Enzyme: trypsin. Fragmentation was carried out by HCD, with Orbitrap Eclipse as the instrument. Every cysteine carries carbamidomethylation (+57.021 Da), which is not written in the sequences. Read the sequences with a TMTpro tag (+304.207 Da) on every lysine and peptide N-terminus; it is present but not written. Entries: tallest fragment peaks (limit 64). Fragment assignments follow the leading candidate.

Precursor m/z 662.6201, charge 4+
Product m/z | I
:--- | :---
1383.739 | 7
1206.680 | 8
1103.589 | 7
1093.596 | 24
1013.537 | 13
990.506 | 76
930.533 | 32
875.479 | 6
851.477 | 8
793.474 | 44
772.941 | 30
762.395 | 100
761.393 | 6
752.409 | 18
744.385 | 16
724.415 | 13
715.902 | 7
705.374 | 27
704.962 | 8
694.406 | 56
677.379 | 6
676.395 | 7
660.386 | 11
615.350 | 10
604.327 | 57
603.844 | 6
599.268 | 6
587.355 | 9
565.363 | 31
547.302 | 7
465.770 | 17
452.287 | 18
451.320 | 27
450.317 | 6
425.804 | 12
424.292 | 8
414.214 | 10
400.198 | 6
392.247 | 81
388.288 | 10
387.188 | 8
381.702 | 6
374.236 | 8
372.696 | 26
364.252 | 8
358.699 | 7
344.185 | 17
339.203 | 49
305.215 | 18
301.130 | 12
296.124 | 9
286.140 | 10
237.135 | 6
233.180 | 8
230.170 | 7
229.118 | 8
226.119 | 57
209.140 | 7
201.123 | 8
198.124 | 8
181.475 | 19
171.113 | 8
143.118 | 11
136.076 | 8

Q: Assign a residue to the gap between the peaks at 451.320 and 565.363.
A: Gap 114.043: asparagine (N), residue mass 114.043.

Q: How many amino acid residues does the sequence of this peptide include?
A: It has 18 residues.

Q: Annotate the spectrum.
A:
| m/z | ion |
|---|---|
| 451.320 | y1 +K |
| 565.363 | y2 +N |
| 694.406 | y3 +E |
| 793.474 | y4 +V |
| 930.533 | y5 +H |
| 465.770 | y5^2+ |
| 1093.596 | y6 +Y |
| 547.302 | y6^2+ |
| 1206.680 | y7 +L |
| 603.844 | y7^2+ |
| 660.386 | y8^2+ +L |
| 724.415 | y9^2+ +Q |
| 772.941 | y10^2+ +P |
| 392.247 | b1 +S |
| 604.327 | b3 +PD |
| 705.374 | b4 +T |
| 762.395 | b5 +G |
| 875.479 | b6 +L |
| 990.506 | b7 +D |
| 1103.589 | b8 +L |
| 676.395 | y3-H2O |
| 677.379 | y3-NH3 |
| 715.902 | y9-NH3^2+ |
| 744.385 | b5-H2O |
| 364.252 | a1 |
| 143.118 | int(GL-CO) |
| 171.113 | int(GL) |
| 198.124 | int(PQ-CO) |
| 201.123 | int(LD-CO) |
| 209.140 | int(HV-CO) |
| 226.119 | int(PQ) |
| 229.118 | int(LD) |
| 237.135 | int(HV) |
| 286.140 | int(GLD) |
| 301.130 | int(YH) |
| 339.203 | int(LPQ) |
| 387.188 | int(DTGL) |
| 400.198 | int(YHV) |
| 414.214 | int(LYH) |
| 452.287 | int(LPQL) |
| 599.268 | int(PDTGLD) |
| 615.350 | int(PQLLY) |
| 752.409 | int(PQLLYH) |
| 136.076 | Y immonium |
| 305.215 | cleaved tag |

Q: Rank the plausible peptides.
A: SPDTGLDLPQLLYHVENK
Match confidence: 99%

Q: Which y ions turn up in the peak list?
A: y1, y2, y3, y4, y5, y6, y7, y8, y9 and y10.

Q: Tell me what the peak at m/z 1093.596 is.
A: Identity of m/z 1093.596: y6 - the last 6 residues (YHVENK), charge 1+.